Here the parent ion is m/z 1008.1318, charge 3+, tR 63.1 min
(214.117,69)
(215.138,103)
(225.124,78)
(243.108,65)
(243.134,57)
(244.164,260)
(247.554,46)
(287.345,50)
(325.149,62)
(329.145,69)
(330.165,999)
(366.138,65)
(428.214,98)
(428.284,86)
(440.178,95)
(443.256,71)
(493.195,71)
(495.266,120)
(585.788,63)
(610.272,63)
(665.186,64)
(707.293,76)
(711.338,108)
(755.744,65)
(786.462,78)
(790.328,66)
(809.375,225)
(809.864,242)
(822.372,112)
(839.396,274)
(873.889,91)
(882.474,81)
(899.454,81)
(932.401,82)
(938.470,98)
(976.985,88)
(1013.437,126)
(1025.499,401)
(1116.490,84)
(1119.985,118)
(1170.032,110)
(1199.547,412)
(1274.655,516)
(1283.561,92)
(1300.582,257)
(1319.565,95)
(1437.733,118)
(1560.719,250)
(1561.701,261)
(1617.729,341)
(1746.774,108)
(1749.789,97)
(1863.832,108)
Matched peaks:
244.164,y2
495.266,y4
711.338,y6
839.396,y7
938.470,y8
1025.499,y9
1199.547,y10
1300.582,y11
1560.719,y13
1617.729,y14
809.375,y14²⁺
1746.774,y15
873.889,y15²⁺
1119.985,y19²⁺
330.165,b3
443.256,b4
899.454,b8
822.372,y7-NH3
1283.561,y11-NH3
214.117,internal NV
215.138,internal IE-CO
225.124,internal IE-H2O
243.108,internal QN
243.134,internal IE
329.145,internal NVD
428.214,internal NVDV
493.195,internal DVYD
Sequence: SIEIQNVDVYDEGPYTC(pam)SVQTDNHPK
Confidence: high, 99%
Calculated monoisotopic mass: 3021.3662 Da | Precursor error: +2.4 ppm | Explained intensity: 64% | Bond coverage: 15 of 25 | Protein match: Neurotrimin (NTM, Q9P121) | Residues: 99-124 | Taxon: Homo sapiens | Precursor neutral mass: 3021.374 Da | Peptide ends: one end was not made by the enzyme

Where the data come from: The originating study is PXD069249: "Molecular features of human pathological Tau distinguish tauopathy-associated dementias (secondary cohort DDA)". Sample from Homo sapiens. Sample details: material: brain tissue, Brodmann area 39; extract: sarkosyl-insoluble fraction; clinical group: Pick's disease. The peptides result from digestion with trypsin. The instrument in this experiment was Q Exactive HF; ions were fragmented by HCD.